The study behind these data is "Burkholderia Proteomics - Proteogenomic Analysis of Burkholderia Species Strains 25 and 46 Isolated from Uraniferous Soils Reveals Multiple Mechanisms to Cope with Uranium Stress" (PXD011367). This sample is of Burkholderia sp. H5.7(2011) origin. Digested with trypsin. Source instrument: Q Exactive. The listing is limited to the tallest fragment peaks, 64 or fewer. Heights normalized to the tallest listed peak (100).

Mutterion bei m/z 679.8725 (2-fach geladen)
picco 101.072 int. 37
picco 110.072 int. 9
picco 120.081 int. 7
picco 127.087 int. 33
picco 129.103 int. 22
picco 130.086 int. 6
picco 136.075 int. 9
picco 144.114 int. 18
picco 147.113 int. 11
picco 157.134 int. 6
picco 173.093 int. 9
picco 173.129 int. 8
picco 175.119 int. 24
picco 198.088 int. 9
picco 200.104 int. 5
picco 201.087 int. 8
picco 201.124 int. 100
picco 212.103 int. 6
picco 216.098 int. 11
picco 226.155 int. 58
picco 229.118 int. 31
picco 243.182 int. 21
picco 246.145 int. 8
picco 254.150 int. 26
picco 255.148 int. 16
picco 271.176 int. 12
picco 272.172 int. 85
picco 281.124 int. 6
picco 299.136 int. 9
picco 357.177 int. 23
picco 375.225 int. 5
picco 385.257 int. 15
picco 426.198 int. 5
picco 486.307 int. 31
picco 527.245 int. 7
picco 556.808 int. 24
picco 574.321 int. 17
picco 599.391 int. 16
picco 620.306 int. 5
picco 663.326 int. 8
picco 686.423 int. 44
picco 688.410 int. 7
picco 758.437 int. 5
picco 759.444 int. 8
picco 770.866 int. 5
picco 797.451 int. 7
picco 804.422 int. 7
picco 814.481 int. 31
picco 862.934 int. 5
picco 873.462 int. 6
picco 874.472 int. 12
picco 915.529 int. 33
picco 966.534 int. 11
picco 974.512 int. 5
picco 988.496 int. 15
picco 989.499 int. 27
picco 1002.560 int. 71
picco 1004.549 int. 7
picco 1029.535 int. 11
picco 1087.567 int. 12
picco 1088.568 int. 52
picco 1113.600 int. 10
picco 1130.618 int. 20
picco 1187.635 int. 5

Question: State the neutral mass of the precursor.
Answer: 1357.730 Da, i.e. (m/z − 1.00728) × 2.

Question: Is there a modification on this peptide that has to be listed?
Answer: No.

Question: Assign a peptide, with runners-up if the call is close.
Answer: DIQSTQSITIPR
Match confidence: confident

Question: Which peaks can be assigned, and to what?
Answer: a2 (201.12); y2 (272.17); y9 (1002.56); y6 (686.42); imm. Q (101.07); y8 (915.53); b2 (229.12); y4 (486.31); y7 (814.48); y1 (175.12); y10-18(2+) (556.81); b3 (357.18); y10 (1130.62); y2-17 (255.15); y5 (599.39); y3 (385.26); b10 (1087.57); internal QS (216.10); y10-17 (1113.60); internal QS-18 (198.09); b5-18 (527.25); y7-17 (797.45); b4-18 (426.20)

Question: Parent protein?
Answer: UPF0229 protein DM43_3557 (DM43_3557, A0AA89CII4, Burkholderia cepacia), residues 46 to 57 (shared; other genes: 8).